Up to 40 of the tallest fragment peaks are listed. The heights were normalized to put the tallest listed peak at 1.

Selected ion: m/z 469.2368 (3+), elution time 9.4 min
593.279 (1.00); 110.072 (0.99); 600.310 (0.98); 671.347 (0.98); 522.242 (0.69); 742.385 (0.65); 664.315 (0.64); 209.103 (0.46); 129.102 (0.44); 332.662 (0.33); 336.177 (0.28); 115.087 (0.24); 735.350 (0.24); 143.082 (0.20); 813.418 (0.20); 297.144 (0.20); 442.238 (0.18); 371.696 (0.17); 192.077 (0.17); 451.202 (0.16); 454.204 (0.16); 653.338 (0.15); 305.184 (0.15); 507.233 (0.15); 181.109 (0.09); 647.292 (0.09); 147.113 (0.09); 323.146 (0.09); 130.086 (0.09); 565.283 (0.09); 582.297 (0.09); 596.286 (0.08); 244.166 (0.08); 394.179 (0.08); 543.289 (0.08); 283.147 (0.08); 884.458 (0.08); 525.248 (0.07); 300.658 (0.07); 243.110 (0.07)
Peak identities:
y(1)	147.113
y(3)	305.184
y(4)	442.238
y(5)	543.289
y(6)	600.310
y(6)^2	300.658
y(7)	671.347
y(7)^2	336.177
y(8)	742.385
y(8)^2	371.696
y(9)	813.418
y(10)	884.458
b(2)	209.103
b(3)	323.146
b(4)	394.179
b(5)	451.202
b(6)	522.242
b(7)	593.279
b(7)^2	297.144
b(8)	664.315
b(8)^2	332.662
b(9)	735.350
y(1)-H2O	129.102
y(1)-NH3	130.086
y(6)-H2O	582.297
y(7)-H2O	653.338
b(8)-NH3	647.292
a(2)	181.109
a(7)	565.283
internal AA-CO	115.087
internal AA	143.082
internal NAG	243.110
immonium H	110.072
Best candidate: AHNAGAAAAAGTHSAK 0.99
PTMs: none
Elemental formula: C57H92N22O20
Theoretical neutral mass: 1404.6858 Da
Precursor mass error: +2.0 ppm
Explained intensity: 93%

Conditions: Sample origin: Homo sapiens. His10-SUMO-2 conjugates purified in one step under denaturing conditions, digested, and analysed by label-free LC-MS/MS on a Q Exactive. Experimental condition: strain: U2OS; treatment: hydroxyurea; time: 2 h; extract: His10-SUMO-2 conjugate purification (denaturing). Fragmentation | HCD.